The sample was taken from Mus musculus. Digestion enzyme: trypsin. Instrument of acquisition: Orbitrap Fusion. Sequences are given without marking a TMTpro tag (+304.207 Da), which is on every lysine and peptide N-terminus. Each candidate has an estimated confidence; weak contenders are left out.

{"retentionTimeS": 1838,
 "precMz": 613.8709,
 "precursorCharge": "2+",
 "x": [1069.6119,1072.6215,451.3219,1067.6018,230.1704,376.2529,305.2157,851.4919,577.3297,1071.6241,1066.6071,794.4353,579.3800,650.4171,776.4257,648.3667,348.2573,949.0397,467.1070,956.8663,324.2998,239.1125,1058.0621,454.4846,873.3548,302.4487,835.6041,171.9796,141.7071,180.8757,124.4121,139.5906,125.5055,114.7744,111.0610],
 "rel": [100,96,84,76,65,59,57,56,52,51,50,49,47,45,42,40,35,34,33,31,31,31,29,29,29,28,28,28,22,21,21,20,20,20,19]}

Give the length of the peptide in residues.
It has 7 residues.

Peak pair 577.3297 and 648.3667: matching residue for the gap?
The difference is 71.0370, which corresponds to alanine (A), residue mass 71.0371.

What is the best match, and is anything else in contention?
ASNAGAK [90%]

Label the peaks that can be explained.
451.3219 is y1, 579.3800 is y3, 650.4171 is y4, 851.4919 is y6, 376.2529 is b1, 577.3297 is b3, 648.3667 is b4, 776.4257 is b6, 348.2573 is a1, 305.2157 is cleaved tag

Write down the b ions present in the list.
b1, b3, b4 and b6.

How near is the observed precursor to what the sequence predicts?
By calculation the m/z is 613.8711, which means an error of -0.3 ppm.